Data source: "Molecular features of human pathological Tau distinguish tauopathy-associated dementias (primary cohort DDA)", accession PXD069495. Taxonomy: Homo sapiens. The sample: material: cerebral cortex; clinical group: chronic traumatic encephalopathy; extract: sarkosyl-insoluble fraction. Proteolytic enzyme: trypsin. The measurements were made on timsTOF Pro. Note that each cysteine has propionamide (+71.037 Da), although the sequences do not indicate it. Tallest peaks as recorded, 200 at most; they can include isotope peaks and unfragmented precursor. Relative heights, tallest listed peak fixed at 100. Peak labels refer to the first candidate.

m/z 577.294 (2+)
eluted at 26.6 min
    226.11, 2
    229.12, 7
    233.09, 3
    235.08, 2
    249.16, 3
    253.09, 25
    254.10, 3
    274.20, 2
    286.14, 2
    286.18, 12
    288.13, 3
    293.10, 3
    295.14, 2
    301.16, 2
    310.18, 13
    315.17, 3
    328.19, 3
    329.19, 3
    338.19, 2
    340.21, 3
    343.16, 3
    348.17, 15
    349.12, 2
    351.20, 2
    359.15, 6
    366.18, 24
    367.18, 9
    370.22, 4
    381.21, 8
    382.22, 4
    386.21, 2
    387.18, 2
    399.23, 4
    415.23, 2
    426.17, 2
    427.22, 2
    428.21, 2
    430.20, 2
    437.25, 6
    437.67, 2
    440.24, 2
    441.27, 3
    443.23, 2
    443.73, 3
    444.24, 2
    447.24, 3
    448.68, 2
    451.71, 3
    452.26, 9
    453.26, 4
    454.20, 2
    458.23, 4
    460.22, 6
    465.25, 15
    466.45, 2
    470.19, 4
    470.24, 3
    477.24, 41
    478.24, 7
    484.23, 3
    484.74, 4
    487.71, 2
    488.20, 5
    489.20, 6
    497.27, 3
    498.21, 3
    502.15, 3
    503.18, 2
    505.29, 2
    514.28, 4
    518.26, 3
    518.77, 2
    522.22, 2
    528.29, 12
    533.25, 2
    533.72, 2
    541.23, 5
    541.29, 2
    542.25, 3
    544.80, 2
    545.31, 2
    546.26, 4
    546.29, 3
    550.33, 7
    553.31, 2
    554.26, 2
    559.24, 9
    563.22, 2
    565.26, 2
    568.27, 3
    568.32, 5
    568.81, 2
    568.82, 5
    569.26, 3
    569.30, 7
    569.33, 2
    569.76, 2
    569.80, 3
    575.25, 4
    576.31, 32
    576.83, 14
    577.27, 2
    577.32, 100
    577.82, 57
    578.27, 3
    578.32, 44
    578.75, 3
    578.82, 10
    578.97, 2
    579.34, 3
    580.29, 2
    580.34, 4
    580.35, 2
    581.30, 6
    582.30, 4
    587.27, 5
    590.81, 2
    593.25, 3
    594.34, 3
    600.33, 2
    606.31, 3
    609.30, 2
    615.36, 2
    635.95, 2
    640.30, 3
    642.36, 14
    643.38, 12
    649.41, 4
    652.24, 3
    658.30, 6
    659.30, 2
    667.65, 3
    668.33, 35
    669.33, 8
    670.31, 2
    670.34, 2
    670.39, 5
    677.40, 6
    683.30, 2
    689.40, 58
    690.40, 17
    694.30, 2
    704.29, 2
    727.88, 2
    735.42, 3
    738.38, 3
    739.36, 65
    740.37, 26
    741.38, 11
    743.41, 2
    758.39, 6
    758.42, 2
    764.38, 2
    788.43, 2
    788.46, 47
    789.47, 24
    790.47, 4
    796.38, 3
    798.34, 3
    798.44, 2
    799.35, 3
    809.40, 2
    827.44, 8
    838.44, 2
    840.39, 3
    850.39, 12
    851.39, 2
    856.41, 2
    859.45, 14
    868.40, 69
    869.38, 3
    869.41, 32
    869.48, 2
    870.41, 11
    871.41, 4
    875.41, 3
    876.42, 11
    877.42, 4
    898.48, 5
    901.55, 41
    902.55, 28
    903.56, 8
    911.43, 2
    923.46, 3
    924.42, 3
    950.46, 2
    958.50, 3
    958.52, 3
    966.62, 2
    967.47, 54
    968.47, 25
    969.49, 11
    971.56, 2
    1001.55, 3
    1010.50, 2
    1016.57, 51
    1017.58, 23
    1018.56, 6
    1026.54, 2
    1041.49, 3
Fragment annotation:
- 868.40: y8
- 739.36: y7
- 967.47: y9
- 668.33: y6
- 869.41: y8 iso1
- 740.37: y7 iso1
- 968.47: y9 iso1
- 310.18: y2
- 850.39: y8-H2O
- 286.18: b3
- 741.38: y7 iso2
- 870.41: y8 iso2
- 452.26: y4
- 381.21: y3
- 669.33: y6 iso1
- 581.30: y5
- 359.15: int(ASEA)
- 871.41: y8 iso3
- 582.30: y5 iso1
- 382.22: y3 iso1
- 399.23: int(VVEA)
- 453.26: y4 iso1
- 328.19: int(VVE)
- 484.23: y9^2+
- 851.39: y8-H2O iso1
- 670.34: y6 iso2
- 950.46: y9-NH3
ID: SVVEASEAAYK
Match confidence: very high
Modifications: none; Calculated mass: 1152.5663 Da; Intensity explained: 27%; Bond coverage: 8 of 10; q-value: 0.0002; From protein: 14-3-3 protein eta (YWHAH, Q04917); Residues: 145-155; Neutral mass: 1152.573 Da; Cleavage: one end was not made by the enzyme